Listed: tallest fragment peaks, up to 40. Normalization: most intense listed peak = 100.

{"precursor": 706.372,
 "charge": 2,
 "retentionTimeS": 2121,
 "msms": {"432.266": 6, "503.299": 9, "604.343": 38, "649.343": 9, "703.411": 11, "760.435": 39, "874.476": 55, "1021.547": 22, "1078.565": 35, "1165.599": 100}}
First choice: VFSGFNGVTASVAR
Est. probability: 0.99
Mods: none
Chemical formula: C63H98N18O19
Intensity explained: 95%
Cleavages seen: 8 of 13
Termini: one end was not made by the enzyme
Stretches of unproven order: V1-F2, A10-R14
Ions assigned: 503.299 [y5+], 604.343 [y6+], 703.411 [y7+], 760.435 [y8+], 874.476 [y9+], 1021.547 [y10+], 1078.565 [y11+], 1165.599 [y12+]

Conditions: The sample derives from Arabidopsis thaliana. Conditions of this sample: strain: Col-0; time: 2.5 weeks growth; medium: soil, 16 hour photoperiod. The enzyme used for digestion was trypsin. The spectra were recorded on Q Exactive.